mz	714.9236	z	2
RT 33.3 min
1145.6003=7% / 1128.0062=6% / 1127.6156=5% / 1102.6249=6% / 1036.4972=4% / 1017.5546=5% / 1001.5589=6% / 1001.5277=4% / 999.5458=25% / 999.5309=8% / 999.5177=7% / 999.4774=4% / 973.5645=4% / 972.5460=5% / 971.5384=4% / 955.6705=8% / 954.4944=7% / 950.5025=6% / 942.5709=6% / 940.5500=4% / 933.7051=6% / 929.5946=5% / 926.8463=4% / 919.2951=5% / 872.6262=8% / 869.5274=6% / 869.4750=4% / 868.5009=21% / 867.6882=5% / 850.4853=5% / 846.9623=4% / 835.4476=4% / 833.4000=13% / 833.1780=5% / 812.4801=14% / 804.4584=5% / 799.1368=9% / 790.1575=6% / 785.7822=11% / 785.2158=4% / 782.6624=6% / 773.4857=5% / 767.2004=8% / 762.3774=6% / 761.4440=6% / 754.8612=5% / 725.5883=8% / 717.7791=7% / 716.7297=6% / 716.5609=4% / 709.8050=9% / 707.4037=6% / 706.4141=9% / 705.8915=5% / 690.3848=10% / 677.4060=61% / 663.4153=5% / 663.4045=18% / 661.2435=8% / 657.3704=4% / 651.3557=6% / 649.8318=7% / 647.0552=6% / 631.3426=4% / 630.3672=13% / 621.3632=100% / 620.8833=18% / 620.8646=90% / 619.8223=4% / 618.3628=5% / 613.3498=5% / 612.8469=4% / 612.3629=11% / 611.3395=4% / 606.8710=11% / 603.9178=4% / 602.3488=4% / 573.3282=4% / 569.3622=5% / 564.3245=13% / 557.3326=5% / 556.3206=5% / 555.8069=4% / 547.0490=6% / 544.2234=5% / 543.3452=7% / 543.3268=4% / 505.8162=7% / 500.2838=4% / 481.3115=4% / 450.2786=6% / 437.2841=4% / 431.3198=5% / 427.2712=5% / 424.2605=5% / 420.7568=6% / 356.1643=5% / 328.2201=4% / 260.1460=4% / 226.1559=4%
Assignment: AVRSVLANGMKLLG (prob. 0.99)
Chemical formula: C62H113N19O17S
Theoretical neutral mass: 1427.8283 Da
Bonds covered: 7 of 13
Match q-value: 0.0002
Labelled peaks: y6 618.3628; y11 1102.6249; b9 868.5009; b10 999.5458; b10++ 500.2838; b11 1127.6156; b11++ 564.3245; b12++ 620.8646; b13++ 677.4060; y12-NH3++ 621.3632; b9-H2O 850.4853; b11-NH3++ 555.8069; p-NH3++ 706.4141

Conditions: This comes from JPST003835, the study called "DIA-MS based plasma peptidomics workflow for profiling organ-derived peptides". The sample was obtained from Mus musculus. Sample details: material: liver; extract: endogenous peptide extract. The peptides were not produced by a protease digestion step. These spectra were measured on timsTOF HT.